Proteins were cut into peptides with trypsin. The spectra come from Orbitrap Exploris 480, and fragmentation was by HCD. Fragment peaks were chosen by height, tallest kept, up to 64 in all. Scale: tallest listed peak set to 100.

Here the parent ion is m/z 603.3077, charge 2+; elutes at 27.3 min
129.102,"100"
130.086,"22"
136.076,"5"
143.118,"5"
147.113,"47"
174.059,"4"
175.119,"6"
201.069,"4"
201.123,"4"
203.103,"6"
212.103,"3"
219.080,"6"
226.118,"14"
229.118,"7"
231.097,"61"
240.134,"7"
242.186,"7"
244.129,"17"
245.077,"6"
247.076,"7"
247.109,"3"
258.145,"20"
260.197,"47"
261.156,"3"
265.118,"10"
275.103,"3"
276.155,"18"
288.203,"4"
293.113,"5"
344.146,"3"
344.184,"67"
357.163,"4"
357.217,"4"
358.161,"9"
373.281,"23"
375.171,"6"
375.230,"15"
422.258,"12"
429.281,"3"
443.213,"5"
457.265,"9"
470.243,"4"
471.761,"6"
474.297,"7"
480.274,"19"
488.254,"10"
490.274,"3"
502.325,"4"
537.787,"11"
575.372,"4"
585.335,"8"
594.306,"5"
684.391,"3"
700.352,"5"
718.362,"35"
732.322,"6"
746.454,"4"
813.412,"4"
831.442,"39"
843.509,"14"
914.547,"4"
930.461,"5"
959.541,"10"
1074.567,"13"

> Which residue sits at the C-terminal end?
K = lysine.

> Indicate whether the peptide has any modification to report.
No modifications to list.

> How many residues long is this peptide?
10 residues.

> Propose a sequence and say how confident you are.
- MDKIDEVVEK (prob. 0.99)

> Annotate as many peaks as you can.
y1-H2O+: 129.10
y1-NH3+: 130.09
y1+: 147.11
int ID-CO: 201.12
a2+: 219.08
int ID: 229.12
int KI: 242.19
int DK: 244.13
int DE: 245.08
b2+: 247.08
y2-H2O+: 258.15
y2+: 276.16
int DEV: 344.15
b3-H2O+: 357.16
y3-H2O+: 357.22
int IDE: 358.16
b3+: 375.17
int DEVV: 443.21
y4-NH3+: 457.27
b4-H2O+: 470.24
y8-NH3++: 471.76
y4+: 474.30
y8++: 480.27
b4+: 488.25
y9++: 537.79
parent-H2O++: 594.31
y6-H2O+: 700.35
y6+: 718.36
b6+: 732.32
y7+: 831.44
b8+: 930.46
y8+: 959.54
y9+: 1074.57

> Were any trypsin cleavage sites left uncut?
1 missed: after K3.